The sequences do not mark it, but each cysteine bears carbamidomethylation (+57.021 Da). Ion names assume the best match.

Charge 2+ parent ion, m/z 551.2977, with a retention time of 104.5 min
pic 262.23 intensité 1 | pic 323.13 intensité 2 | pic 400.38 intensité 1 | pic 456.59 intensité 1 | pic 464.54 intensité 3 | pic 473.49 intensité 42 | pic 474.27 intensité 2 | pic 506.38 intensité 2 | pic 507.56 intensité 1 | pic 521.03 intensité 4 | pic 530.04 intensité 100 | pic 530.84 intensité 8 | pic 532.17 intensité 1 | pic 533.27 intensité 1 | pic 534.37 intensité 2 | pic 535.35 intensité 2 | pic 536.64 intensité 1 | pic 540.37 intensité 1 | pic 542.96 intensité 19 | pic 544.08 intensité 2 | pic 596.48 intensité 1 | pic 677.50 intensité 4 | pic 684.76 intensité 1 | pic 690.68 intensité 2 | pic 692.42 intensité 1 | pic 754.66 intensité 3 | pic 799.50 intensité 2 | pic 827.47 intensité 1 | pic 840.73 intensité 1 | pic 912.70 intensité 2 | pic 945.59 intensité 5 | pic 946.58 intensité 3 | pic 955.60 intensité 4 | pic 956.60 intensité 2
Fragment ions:
- 262.23: y2 +DK
- 945.59: y7
- 473.49: y7^2
- 596.48: b4
- 955.60: b7 +PFD
- 464.54: y7-H2O^2
- 946.58: y7 iso1
- 956.60: b7 iso1
Proposed peptide: [+43.0058]-IPRWPFDK
Match probability: 85%
Next best: n/a
Explained intensity: 27%
Precursor neutral mass: 1100.581 Da
Order not fixed by the main ion series: P2-W4, P5-F6

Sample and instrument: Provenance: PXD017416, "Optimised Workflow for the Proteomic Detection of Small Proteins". Origin (species): Bacillus subtilis subsp. subtilis str. 168. Recorded for this sample: strain: 168 trp+; material: cells; extract: Lys-C digest; method: LTQ Orbitrap Elite, CID. Precursors were fragmented using CID. Fragment m/z values are accurate only to about 0.5.